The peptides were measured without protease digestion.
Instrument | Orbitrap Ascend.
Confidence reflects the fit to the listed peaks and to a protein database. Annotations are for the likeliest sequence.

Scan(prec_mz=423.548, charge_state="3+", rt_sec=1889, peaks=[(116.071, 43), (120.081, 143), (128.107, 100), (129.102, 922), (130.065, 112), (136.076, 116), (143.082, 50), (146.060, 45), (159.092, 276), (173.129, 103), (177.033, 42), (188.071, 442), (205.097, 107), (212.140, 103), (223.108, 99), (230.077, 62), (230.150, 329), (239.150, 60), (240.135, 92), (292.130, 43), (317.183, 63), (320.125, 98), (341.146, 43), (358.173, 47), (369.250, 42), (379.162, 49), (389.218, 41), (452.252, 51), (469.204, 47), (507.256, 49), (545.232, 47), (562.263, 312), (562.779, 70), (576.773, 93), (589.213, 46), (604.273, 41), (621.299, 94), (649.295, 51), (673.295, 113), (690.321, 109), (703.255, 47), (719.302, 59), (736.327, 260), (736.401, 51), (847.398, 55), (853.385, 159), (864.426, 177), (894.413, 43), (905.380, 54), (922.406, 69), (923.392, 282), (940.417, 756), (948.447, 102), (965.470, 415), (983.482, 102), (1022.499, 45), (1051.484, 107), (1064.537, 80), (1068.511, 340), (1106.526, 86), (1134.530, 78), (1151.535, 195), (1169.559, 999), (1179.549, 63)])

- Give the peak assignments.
  y1 +W 205.097, y2 +D 320.125, y4 +KN 562.263, y5 +Q 690.321, y6 +Y 853.385, y7 +S 940.417, y8 +K 1068.511, y9 +T 1169.559, b9 1064.537, y4-NH3 545.232, y5-NH3 673.295, y7-H2O 922.406, y7-NH3 923.392, y8-NH3 1051.484, y9-NH3^2 576.773, a2 173.129, int(TK-H2O) 212.140, int(ND) 230.077, int(TK) 230.150, int(YQ) 292.130, int(TKS) 317.183, int(KND) 358.173, int(SYQ) 379.162, int(KSYQ) 507.256, immonium Y 136.076, immonium W 159.092

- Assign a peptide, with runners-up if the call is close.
  VTKSYQKNDW
Est. probability: 0.99

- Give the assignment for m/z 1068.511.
  The ion y8 accounts for m/z 1068.511: the last 8 residues (KSYQKNDW), charge 1+.

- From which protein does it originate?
  Caldesmon (CALD1, Q05682), residues 168 to 177.

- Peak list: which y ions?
  y1, y2, y4, y5, y6, y7, y8 and y9.